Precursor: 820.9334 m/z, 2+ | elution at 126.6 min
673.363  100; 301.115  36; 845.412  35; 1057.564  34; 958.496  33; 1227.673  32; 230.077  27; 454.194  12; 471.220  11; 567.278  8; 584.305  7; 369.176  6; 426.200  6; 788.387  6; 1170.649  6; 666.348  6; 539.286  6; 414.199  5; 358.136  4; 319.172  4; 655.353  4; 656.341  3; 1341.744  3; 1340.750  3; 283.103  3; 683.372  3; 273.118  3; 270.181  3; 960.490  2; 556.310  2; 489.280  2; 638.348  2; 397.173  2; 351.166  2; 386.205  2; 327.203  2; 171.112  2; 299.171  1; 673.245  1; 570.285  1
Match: DNAIGIVLGDPSGISGR (98%)
Formula: C69H117N21O25 | Calculated monoisotopic mass: 1639.8529 Da | Mass error: -0.4 ppm | Intensity explained: 92% | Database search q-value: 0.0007 | Protein: Outer membrane protein beta-barrel domain-containing protein (B9G79_10460, A0A1Z3NDE6) | Position in protein: 10-26 | Measured neutral mass: 1639.852 Da
Peak assignments: 171.112 (int(IG)), 230.077 (b2), 270.181 (int(GIV)), 273.118 (a3), 283.103 (b3-H2O), 299.171 (int(NAI)), 301.115 (b3), 319.172 (y3), 386.205 (a4), 397.173 (b4-NH3), 414.199 (b4), 454.194 (b5-NH3), 471.220 (b5), 489.280 (y5), 556.310 (a6), 567.278 (b6-NH3), 584.305 (b6), 655.353 (y7-H2O), 656.341 (y7-NH3), 666.348 (b7-NH3), 673.363 (y7), 683.372 (b7), 788.387 (y8), 845.412 (y9), 958.496 (y10), 1057.564 (y11), 1170.649 (y12), 1227.673 (y13), 1340.750 (y14), 1341.744 (y14 13C)

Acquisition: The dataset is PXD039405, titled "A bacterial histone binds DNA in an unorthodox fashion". The sample: organism: Bdellovibrio bacteriovorus; material: cells; extract: whole cell extract; method: Q Exactive, HCD, 120 min gradient. Proteolysis: trypsin. MS2 fragmentation method: HCD.